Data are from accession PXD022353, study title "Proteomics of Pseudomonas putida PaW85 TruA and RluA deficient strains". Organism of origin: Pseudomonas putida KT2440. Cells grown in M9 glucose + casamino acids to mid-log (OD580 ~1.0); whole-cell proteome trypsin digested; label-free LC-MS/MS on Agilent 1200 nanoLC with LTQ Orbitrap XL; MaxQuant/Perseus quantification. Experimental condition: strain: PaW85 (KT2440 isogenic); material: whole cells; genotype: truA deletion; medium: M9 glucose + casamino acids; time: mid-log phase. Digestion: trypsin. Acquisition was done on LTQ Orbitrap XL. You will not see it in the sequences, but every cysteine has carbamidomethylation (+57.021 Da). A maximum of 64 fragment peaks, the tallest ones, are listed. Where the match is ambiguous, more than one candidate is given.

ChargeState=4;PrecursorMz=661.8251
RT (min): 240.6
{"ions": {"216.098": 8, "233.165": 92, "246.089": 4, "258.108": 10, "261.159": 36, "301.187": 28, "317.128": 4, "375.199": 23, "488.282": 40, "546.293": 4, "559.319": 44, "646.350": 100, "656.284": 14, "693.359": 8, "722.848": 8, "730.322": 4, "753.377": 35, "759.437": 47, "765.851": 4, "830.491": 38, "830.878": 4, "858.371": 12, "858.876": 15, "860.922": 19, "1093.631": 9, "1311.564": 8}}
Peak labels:
- y3 +AER, 375.20
- y4 +I, 488.28
- y5 +A, 559.32
- y6 +S, 646.35
- y7 +L, 759.44
- b2 +MN, 246.09
- b3 +A, 317.13
- b11, 1311.56
- b11^2, 656.28
- b15^2, 858.37
- internal LF-CO, 233.17
- internal AEG, 258.11
- internal LF, 261.16
- b15^2 13C, 858.88
Possible peptides:
#1 MNAFNYRDGELFAEGVALSAIAER, probability 90%
Mods: none | Formula: C116H178N32O37S | Calculated mass: 2643.2751 Da | Mass error: -1.5 ppm | Intensity explained: 73% | Cleavages seen: 9 of 23 | Source protein: Diaminopimelate decarboxylase (lysA-II, Q88CF4) | Species: Pseudomonas putida